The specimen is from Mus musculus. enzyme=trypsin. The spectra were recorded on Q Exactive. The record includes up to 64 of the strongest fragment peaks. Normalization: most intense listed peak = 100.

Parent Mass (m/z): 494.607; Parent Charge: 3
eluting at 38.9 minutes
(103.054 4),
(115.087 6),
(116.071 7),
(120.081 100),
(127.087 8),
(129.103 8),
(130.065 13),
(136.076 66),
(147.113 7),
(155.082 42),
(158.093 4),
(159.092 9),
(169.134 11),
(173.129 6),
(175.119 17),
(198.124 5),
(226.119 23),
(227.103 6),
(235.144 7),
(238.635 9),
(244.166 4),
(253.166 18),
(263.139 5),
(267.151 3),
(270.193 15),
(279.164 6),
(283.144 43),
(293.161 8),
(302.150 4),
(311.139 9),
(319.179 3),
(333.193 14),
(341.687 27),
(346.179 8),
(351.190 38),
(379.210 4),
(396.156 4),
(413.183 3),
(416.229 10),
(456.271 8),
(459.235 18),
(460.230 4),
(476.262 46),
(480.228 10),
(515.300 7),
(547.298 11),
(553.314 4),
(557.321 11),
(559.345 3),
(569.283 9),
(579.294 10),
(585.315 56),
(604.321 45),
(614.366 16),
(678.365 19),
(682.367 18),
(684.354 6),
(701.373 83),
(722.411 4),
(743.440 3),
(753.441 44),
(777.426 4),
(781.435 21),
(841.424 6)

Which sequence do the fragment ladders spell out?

The precursor ion (m/z 494.607, charge 3+) has a neutral mass of 1480.799 Da.

Here is the y series, read from the C-terminus and starting from water plus a proton (19.018):
y1 175.119: +156.101 = R
y3 379.210: +204.091 = maybe F + G; order not shown
y4 476.262: +97.052 = P
y5 547.298: +71.036 = A
y6 604.321: +57.023 = G
y7 701.373: +97.052 = P
MH+ minus the last y ion: 780.43 = a gap of unknown composition

b ions in order from the N-terminus, measured from a proton (1.007):
b2 270.193: +269.186 = maybe L/I + R; order not shown
b3 456.271: +186.078 = W
b4 585.315: +129.044 = E
b5 682.367: +97.052 = P
b6 781.435: +99.068 = V

Result: <269.186>WEPVPGAP<204.091>R, incomplete where a mass is shown.

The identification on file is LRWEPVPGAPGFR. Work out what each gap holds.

The gap of 269.186 is LR, calculated 269.185.
The gap of 204.091 is GF, calculated 204.090.
Its calculated mass is 1480.794 Da, and the precursor gives 1480.799.

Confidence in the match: confident
What each peak is: 120.081: imm F, 127.087: b2-NH3²⁺, 155.082: internal PG, 158.093: y1-NH3, 159.092: imm W, 175.119: y1, 226.119: internal PGA, 227.103: internal EP, 238.635: y4²⁺, 253.166: b2-NH3, 270.193: b2, 293.161: b4²⁺, 302.150: internal PGF, 341.687: b5²⁺, 351.190: y7²⁺, 379.210: y3, 413.183: internal WEP, 456.271: b3, 459.235: y4-NH3, 476.262: y4, 547.298: y5, 557.321: a4, 569.283: internal RWEP, 585.315: b4, 604.321: y6, 682.367: b5, 684.354: y7-NH3, 701.373: y7, 753.441: a6, 781.435: b6